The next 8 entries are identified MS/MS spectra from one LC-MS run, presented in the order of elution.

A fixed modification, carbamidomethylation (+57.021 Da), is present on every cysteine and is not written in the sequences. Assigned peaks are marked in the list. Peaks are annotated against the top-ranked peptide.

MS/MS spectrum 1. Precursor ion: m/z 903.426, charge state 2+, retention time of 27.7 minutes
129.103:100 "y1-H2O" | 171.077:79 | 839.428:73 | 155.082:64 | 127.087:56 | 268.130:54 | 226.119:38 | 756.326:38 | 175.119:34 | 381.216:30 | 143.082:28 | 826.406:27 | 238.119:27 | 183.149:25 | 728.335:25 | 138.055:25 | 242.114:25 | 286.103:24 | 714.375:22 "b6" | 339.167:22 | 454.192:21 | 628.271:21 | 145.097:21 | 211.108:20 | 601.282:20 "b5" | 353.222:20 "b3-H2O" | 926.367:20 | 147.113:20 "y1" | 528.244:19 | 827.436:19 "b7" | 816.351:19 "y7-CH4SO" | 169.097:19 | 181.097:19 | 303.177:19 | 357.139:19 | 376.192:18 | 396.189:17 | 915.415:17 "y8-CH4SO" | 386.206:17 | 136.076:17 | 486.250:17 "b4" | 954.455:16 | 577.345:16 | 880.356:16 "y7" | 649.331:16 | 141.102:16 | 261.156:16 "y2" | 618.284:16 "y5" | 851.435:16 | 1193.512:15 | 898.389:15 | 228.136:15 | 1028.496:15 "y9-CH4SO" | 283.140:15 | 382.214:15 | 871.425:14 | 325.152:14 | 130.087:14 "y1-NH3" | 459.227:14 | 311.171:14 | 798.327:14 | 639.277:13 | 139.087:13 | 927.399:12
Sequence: KLEDDILVM[Oxidation]DDQNNK
Probability: 90%
Competing matches: none close
Protein: Myosin heavy chain 11 (MYH11, A0ABI7XLU1)

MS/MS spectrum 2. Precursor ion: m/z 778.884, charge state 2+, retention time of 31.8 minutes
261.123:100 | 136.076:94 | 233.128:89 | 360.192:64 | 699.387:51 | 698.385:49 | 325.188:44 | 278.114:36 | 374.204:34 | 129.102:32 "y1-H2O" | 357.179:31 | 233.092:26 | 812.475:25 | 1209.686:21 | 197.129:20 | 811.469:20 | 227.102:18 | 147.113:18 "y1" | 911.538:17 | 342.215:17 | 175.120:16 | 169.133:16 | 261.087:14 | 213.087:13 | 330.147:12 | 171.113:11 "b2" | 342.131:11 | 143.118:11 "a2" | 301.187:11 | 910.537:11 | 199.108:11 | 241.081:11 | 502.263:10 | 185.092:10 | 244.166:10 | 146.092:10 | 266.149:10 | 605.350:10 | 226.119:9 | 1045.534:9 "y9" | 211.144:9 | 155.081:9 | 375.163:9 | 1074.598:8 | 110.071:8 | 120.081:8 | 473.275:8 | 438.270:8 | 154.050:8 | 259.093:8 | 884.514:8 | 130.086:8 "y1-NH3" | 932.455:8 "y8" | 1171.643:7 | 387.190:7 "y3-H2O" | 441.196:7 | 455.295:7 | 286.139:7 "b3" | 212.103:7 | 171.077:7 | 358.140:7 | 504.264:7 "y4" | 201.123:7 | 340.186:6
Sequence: VADPEIEEGLVEEK
Probability: 90%
Competing matches: none close
Protein: Protein kinase domain-containing protein (CAMK4, A0ABI7YW22)

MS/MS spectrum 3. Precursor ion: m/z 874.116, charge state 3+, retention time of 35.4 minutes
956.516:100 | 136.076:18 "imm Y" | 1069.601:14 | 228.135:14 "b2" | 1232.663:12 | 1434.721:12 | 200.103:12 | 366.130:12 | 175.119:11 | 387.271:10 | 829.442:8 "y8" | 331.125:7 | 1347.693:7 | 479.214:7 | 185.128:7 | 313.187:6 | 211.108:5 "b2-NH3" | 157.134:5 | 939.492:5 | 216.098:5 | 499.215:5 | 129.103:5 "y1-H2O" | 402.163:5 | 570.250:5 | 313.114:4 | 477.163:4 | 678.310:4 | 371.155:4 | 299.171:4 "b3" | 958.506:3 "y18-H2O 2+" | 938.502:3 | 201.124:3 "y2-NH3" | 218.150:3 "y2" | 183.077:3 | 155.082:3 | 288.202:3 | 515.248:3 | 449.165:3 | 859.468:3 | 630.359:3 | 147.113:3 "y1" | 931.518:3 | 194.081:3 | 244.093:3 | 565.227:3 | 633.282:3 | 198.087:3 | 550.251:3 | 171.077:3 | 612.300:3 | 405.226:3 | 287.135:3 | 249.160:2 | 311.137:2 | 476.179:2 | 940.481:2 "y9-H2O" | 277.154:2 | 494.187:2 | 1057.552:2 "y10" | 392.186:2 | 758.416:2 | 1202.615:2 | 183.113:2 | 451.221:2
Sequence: VQAQYPGIHINNEVVEPSGEQIAK
Probability: 90%
Competing matches: none close
Protein: Histamine N-methyltransferase (HNMT, A0ABI7YUR2)

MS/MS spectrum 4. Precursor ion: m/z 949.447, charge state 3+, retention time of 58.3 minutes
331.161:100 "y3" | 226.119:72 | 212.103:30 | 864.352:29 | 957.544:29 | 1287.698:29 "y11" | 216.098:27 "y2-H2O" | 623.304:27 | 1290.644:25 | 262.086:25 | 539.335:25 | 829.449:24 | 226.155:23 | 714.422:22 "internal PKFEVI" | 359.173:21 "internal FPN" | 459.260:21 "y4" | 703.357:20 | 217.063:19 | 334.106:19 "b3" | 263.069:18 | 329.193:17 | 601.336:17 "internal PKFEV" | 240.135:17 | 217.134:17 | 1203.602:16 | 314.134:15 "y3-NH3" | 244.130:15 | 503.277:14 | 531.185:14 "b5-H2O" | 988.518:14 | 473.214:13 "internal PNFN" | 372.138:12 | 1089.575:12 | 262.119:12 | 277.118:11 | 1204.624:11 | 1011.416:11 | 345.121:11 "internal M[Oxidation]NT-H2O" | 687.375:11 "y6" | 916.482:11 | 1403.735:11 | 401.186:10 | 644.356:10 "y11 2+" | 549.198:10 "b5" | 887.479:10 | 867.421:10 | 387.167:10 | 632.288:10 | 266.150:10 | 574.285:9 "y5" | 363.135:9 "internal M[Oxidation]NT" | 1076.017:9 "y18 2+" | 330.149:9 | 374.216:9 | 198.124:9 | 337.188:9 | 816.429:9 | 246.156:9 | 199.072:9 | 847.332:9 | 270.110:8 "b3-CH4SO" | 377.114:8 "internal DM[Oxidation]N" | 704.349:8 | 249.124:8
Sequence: ADM[Oxidation]NTFPNFNFEDPKFEVIDKPQS
Probability: 90%
Competing matches: none close
Protein: ATP synthase peripheral stalk subunit F6, mitochondrial (ATP5PF, A0ABI7YEX0)

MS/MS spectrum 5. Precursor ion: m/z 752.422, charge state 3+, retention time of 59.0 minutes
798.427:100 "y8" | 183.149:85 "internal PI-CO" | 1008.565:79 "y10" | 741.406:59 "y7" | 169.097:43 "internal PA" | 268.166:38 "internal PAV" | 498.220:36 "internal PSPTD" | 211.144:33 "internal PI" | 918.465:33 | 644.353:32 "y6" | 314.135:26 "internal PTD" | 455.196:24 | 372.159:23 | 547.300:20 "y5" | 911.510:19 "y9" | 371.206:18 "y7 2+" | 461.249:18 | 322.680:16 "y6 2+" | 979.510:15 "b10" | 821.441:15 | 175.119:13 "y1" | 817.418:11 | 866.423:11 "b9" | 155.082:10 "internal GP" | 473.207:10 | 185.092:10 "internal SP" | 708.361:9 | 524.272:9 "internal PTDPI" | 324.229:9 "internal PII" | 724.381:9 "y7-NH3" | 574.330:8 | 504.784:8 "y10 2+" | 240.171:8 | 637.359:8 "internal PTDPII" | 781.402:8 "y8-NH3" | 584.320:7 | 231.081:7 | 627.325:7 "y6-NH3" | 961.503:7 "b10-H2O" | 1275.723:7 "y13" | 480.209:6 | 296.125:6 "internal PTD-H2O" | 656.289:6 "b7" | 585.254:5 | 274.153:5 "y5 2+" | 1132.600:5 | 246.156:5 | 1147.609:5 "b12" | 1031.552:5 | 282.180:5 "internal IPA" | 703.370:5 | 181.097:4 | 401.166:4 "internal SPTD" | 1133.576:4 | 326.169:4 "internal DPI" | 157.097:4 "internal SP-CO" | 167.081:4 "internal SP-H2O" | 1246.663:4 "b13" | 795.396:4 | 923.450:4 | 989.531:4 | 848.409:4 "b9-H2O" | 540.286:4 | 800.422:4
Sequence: ASPSPTDPIIPAVPIGPPPAGFR via the M+1 peak
Probability: 90%
Competing matches: none close
Another precursor seems to contribute: QLMTLTNELSQAR/2 at m/z 752.88, with 246.16 -> y2, 461.25 -> y4, 574.33 -> y5, 703.37 -> y6, 817.42 -> y7, 918.47 -> y8, 1031.55 -> y9, 1132.60 -> y10

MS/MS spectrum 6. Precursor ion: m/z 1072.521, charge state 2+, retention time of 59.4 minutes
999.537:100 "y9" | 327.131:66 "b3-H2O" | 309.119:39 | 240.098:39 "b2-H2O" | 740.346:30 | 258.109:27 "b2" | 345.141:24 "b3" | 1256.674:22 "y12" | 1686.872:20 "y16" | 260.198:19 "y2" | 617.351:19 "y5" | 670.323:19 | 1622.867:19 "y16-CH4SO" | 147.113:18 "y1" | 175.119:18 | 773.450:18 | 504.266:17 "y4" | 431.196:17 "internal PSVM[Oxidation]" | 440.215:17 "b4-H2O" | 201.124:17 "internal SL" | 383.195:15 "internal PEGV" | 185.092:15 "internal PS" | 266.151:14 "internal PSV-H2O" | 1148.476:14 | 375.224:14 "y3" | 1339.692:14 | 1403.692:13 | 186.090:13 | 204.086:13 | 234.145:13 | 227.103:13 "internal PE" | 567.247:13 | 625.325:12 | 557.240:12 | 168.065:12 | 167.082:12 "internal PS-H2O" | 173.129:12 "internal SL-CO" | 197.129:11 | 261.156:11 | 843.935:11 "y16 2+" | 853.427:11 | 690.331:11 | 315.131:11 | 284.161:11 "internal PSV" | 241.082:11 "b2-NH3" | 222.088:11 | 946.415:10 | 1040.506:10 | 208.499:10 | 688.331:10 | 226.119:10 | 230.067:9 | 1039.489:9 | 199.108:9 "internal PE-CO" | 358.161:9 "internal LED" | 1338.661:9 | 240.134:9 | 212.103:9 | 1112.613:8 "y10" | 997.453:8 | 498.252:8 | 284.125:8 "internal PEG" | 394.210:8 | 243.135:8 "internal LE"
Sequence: EQSLPSVM[Oxidation]GSIPEGVLEDIK
Probability: 90%
Competing matches: none close
Protein: Actin related protein 10 (ACTR10, A0ABI7XXD6)

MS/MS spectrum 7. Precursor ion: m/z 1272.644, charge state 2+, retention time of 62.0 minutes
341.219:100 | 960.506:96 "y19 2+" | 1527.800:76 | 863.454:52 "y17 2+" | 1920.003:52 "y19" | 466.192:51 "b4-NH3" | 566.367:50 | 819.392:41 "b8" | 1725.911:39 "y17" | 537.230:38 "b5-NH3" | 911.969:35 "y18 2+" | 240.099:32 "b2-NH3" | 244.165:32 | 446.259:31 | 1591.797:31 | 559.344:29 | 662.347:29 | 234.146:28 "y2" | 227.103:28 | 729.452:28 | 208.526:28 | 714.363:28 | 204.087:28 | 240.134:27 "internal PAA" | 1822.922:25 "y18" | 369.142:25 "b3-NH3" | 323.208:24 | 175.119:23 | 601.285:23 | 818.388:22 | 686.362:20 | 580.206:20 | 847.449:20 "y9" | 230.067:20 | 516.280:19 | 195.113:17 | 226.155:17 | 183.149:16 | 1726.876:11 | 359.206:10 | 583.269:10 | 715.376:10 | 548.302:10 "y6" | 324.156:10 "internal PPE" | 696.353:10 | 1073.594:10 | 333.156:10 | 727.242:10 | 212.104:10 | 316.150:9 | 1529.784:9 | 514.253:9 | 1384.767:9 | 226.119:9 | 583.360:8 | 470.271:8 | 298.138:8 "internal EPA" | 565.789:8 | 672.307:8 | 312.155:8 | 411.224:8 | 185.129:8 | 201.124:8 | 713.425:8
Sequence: QQEPAAPPPPEDVDLLGLEGSAVSK
Probability: 90%
Competing matches: none close
Protein: DnaJ heat shock protein family (Hsp40) member C6 (DNAJC6, A0ABI7YNP8)

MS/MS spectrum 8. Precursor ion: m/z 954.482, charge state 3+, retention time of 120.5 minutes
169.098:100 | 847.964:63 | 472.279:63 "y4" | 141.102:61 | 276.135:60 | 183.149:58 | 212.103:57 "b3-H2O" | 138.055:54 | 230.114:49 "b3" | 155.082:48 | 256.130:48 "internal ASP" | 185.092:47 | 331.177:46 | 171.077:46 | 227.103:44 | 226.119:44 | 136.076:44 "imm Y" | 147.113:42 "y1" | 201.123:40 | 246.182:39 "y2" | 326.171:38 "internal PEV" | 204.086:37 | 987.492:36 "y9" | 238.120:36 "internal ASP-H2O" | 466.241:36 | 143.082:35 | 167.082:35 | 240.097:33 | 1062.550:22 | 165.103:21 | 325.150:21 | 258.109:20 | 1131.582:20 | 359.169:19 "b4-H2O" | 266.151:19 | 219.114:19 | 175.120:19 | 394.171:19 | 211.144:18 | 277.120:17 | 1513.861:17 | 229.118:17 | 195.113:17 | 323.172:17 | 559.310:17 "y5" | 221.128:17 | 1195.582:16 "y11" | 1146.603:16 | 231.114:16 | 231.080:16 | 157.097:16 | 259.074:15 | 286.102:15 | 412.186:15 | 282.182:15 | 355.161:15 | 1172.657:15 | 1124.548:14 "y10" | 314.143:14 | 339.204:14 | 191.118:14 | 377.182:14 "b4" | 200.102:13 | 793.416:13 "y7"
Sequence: AGTFQAFEQFGQQLLAHGHYASPEVK
Probability: 90%
Competing matches: none close
Protein: Spectrin alpha, non-erythrocytic 1 (SPTAN1, A0ABI8AFI9)

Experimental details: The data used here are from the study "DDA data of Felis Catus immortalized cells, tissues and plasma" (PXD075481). The analysed material came from Felis catus. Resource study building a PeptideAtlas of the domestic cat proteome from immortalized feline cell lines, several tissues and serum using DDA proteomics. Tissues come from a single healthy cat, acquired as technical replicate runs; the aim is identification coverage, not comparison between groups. Tissue homogenized in 8 M urea, reduced (TCEP), alkylated (iodoacetamide), trypsin digested, C18 cleaned; nanoLC DDA on Q Exactive HF, mostly 4 h gradients, three replicate runs per tissue. Sample details: material: brain tissue; health: healthy. The digest was prepared with trypsin. These are HCD spectra acquired on Q Exactive HF.